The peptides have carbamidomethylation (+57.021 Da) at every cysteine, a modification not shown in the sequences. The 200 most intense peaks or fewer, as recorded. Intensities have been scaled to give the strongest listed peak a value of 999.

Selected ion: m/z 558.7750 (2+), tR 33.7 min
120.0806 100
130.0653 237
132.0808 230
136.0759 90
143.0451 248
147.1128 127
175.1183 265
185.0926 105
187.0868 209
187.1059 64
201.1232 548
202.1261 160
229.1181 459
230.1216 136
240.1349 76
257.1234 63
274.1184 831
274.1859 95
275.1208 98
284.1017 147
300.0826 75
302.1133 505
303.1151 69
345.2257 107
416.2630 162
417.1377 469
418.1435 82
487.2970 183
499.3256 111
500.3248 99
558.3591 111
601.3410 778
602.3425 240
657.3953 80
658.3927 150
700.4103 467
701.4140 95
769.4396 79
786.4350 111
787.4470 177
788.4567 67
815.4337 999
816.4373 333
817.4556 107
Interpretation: DWDVNAAAVR
Posterior probability: 99%
Runners-up: nothing close
Monoisotopic mass: 1115.5360 Da; Intensity explained: 60%; Backbone bonds with an ion: 8 of 9
Assignments: 175.1183 y(1), 274.1859 y(2), 345.2257 y(3), 416.2630 y(4), 487.2970 y(5), 601.3410 y(6), 700.4103 y(7), 815.4337 y(8), 302.1133 b(2), 417.1377 b(3), 284.1017 b(2)-H2O, 274.1184 a(2), 257.1234 internal NAA, 275.1208 a(2) isotope, 303.1151 b(2) isotope, 418.1435 b(3) isotope, 602.3425 y(6) isotope, 701.4140 y(7) isotope, 816.4373 y(8) isotope

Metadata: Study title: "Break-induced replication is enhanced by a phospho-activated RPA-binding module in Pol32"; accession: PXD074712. The study covers Escherichia coli and Saccharomyces cerevisiae. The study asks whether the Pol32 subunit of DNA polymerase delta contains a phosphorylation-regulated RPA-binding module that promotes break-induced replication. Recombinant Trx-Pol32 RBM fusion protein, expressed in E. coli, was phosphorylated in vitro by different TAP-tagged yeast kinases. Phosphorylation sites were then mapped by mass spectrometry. The sample: material: recombinant Trx-Pol32 RBM (aa 248-264) fusion protein expressed in E. coli; treatment: in vitro kinase reaction with TAP-tagged Cdc7. The protease here was trypsin. Recorded with HCD fragmentation (instrument: Orbitrap Exploris 480).